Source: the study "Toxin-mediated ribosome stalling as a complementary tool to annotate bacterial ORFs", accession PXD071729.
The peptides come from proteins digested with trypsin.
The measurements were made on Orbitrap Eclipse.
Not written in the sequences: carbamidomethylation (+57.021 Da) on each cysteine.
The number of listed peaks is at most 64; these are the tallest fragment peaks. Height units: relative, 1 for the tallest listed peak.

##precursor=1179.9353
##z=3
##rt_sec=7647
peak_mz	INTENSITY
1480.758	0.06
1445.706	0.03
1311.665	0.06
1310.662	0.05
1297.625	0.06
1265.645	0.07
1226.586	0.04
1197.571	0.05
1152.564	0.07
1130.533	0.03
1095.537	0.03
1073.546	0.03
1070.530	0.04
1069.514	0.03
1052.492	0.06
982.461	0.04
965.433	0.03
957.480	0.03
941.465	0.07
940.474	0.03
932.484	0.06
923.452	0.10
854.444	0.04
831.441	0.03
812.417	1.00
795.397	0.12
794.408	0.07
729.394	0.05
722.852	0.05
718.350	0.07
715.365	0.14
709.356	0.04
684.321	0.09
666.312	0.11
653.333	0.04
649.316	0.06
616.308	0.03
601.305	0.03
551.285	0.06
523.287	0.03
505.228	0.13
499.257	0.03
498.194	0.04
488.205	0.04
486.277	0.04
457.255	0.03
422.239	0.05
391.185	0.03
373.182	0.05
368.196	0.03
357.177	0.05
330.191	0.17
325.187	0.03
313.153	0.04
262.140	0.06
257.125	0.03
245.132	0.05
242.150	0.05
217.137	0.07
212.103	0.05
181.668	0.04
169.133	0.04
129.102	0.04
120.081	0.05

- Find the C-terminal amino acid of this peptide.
  K, lysine.

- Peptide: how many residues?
  The peptide has 34 residues.

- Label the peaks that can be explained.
  262.140 y2+, 391.185 y3+, 505.228 y4+, 715.365 y6+, 812.417 y7+, 941.465 y8+, 1069.514 y9+, 1197.571 y10+, 1310.662 y11+, 1480.758 y13+, 245.132 b2+, 486.277 b5+, 601.305 b6+, 729.394 b7+, 1226.586 b12+, 1297.625 b13+, 649.316 b13++, 722.852 b14++, 129.102 y1-H2O+, 488.205 y4-NH3+, 794.408 y7-H2O+, 795.397 y7-NH3+, 1052.492 y9-NH3+, 217.137 a2+, 212.103 internal-PN, 242.150 internal-LQ, 257.125 internal-QQ, 325.187 internal-PLN, 357.177 internal-LNE, 422.239 internal-PPLN, 498.194 internal-PNNGD, 551.285 internal-PPLNE, 666.312 internal-PPLNED, 120.081 Imm-F, 1311.665 y11+ isotope

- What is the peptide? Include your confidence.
  IMAGLDKPNNGDAFLATGATVGILQQEPPLNEDK
Conf.: confident, 99%
Probably co-isolated: DVPAAQAVDNILGYTIGNDVSAR, 2+, precursor 1180.10. Ions: 718.350 y7+, 932.484 y9+, 1152.564 y11+, 1265.645 y12+